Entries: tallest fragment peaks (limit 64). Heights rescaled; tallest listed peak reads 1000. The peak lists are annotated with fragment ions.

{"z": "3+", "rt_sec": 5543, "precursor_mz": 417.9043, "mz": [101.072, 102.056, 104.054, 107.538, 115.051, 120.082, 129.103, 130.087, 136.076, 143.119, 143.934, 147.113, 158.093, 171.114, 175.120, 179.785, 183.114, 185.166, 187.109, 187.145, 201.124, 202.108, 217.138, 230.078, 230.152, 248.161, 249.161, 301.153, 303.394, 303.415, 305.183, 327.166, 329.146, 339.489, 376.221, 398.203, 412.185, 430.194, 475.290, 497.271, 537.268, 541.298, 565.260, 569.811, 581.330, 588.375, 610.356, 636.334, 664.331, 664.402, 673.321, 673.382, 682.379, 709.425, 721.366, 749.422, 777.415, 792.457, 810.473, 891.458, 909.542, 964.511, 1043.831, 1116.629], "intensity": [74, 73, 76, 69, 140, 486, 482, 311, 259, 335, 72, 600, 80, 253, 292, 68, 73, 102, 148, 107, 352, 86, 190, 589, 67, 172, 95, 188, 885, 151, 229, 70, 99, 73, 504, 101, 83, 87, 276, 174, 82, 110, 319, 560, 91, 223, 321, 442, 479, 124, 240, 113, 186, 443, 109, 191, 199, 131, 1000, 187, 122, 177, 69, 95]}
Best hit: no reliable match
Observed mass: 1250.691 Da

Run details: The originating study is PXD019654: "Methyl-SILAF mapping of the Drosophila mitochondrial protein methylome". The sample analysed here came from Drosophila melanogaster. Digestion protease: trypsin. The fragmentation method was HCD.